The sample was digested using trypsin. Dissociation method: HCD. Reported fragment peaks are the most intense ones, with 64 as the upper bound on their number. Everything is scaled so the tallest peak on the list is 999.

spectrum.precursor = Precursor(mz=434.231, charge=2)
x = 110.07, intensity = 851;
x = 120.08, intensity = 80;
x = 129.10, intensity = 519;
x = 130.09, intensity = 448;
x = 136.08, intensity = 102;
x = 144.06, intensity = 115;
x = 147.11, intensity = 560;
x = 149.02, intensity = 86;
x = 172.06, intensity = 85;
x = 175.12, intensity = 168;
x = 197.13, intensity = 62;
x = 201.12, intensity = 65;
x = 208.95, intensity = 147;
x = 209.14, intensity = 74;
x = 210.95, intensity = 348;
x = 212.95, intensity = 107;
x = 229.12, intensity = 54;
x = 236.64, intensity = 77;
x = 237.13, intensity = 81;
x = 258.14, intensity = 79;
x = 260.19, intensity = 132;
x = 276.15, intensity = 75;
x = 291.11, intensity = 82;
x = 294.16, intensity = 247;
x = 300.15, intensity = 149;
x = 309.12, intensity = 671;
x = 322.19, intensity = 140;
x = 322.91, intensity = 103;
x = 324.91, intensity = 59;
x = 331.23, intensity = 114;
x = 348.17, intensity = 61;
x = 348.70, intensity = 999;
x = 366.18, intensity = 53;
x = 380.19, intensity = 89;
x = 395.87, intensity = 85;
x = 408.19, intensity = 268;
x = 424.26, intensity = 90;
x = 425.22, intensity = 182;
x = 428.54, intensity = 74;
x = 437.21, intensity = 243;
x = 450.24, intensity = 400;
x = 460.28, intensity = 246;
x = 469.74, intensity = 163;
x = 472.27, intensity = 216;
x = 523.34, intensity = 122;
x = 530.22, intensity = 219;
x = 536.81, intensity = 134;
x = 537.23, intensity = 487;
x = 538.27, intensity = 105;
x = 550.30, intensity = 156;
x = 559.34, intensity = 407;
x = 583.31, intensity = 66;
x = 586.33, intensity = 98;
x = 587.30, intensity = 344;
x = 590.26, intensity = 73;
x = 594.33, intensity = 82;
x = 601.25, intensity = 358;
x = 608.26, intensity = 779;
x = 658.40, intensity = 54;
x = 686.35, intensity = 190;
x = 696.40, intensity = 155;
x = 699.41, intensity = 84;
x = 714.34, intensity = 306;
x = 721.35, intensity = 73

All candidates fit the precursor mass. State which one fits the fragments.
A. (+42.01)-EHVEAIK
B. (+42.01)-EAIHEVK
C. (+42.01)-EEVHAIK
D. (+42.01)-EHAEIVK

A
Looking at matched b and y ions, we get 13 for A, 5 for B, 9 for C and 7 for D.

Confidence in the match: 0.99
Annotation: immonium H 110.07, y1-H2O 129.10, y1-NH3 130.09, a1 144.06, y1 147.11, b1 172.06, internal VE-CO 201.12, internal HV-CO 209.14, internal VE 229.12, internal HV 237.13, y2 260.19, b2-H2O 291.11, internal VEA 300.15, b2 309.12, y3 331.23, internal HVE-H2O 348.17, y6^2 348.70, internal HVE 366.18, a3 380.19, b3 408.19, precursor-H2O^2 425.22, internal HVEA 437.21, y4 460.28, b4 537.23, y5 559.34, b5-H2O 590.26, b5 608.26, y6 696.40, b6 721.35